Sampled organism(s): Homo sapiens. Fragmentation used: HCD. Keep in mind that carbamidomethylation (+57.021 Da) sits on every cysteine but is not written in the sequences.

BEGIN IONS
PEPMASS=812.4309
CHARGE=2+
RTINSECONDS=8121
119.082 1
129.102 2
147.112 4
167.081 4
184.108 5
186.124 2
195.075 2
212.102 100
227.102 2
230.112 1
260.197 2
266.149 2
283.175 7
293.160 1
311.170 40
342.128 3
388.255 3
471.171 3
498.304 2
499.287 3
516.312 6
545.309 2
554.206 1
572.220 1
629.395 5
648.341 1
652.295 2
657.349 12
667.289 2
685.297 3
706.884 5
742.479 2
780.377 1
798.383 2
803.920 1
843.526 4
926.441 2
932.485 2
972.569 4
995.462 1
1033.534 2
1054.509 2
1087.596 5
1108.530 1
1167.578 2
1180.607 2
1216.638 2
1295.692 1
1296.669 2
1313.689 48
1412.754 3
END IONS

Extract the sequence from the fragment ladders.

Precursor m/z = 812.4309, charge = 2+, neutral mass = 1622.847 Da.

With water plus a proton (19.018) as the starting point, the y ladder from the C-terminus reads:
y1 147.112: +128.094 = K
y2 260.197: +113.085 = L/I
y3 388.255: +128.058 = Q
y4 516.312: +128.057 = Q
y5 629.395: +113.083 = L/I
y6 742.479: +113.084 = L/I
y7 843.526: +101.047 = T
y8 972.569: +129.043 = E
y9 1087.596: +115.027 = D
y10 1216.638: +129.042 = E
y11 1313.689: +97.051 = P
y12 1412.754: +99.065 = V
From the final y ion to the full peptide (MH+): 211.10 = perhaps N + P (order unknown)

b ladder, read from the N-terminal end, beginning with a proton (1.007):
b2 212.102: +211.095 = perhaps N + P (order unknown)
b3 311.170: +99.068 = V
b ion 652.295: +341.125 = unidentified residues
b ion 995.462: +343.167 = unidentified residues

Result: [gap 211.095]VPEDETLLQQLK, incomplete where a mass is shown. Any L could be I.

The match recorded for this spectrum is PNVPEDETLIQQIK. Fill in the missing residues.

The gap of 211.095 is PN, calculated 211.096.
Calculated mass 1622.852 Da; observed 1622.847 Da.

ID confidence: near certain, 99%
Ion assignments:
mz,ion
147.11,y1
260.20,y2
388.26,y3
516.31,y4
629.40,y5
742.48,y6
843.53,y7
972.57,y8
1087.60,y9
1216.64,y10
1313.69,y11
657.35,y11++
1412.75,y12
706.88,y12++
212.10,b2
311.17,b3
652.30,b6
995.46,b9
129.10,y1-H2O
498.30,y4-H2O
499.29,y4-NH3
1296.67,y11-NH3
648.34,y11-H2O++
195.08,b2-NH3
293.16,b3-H2O
184.11,a2
283.18,a3
803.92,precursor-NH3++
227.10,internal-PE
342.13,internal-PED
471.17,internal-PEDE
572.22,internal-PEDET
685.30,internal-PEDETL